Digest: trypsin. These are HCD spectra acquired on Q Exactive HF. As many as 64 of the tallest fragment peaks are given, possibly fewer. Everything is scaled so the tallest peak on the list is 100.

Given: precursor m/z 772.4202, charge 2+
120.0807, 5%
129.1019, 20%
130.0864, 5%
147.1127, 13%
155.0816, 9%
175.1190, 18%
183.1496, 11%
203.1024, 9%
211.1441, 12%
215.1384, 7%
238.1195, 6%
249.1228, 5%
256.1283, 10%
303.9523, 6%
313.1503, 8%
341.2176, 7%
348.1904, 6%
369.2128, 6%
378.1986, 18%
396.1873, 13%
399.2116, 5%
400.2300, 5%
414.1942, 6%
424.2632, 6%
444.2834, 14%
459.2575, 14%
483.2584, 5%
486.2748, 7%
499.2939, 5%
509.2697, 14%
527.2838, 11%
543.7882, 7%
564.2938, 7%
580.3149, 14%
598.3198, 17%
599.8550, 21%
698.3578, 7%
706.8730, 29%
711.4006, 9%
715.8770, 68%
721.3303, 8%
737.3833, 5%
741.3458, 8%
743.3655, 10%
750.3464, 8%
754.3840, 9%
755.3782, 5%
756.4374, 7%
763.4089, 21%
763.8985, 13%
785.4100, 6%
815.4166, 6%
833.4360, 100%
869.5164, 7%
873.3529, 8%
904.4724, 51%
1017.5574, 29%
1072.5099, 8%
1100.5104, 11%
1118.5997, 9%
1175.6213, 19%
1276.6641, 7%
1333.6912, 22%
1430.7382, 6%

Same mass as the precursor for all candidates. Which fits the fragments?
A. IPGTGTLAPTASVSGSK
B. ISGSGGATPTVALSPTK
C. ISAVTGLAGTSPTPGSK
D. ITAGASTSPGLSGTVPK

Answer: A

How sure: 0.99
Fragment matches: y1-H2O = 129.1019; y1-NH3 = 130.0864; y1 = 147.1127; PG internal = 155.0816; a2 = 183.1496; b2 = 211.1441; TL internal = 215.1384; PGT-H2O internal = 238.1195; PGT internal = 256.1283; PGTG internal = 313.1503; a4 = 341.2176; b4 = 369.2128; y4 = 378.1986; y5-H2O = 459.2575; b6-H2O = 509.2697; b6 = 527.2838; y6 = 564.2938; y16-H2O++ = 706.8730; b8 = 711.4006; y16++ = 715.8770; prec-H2O++ = 763.4089; prec-NH3++ = 763.8985; y9-H2O = 815.4166; y9 = 833.4360; y10 = 904.4724; y11 = 1017.5574; y12 = 1118.5997; y13 = 1175.6213; y14 = 1276.6641; y15 = 1333.6912; y16 = 1430.7382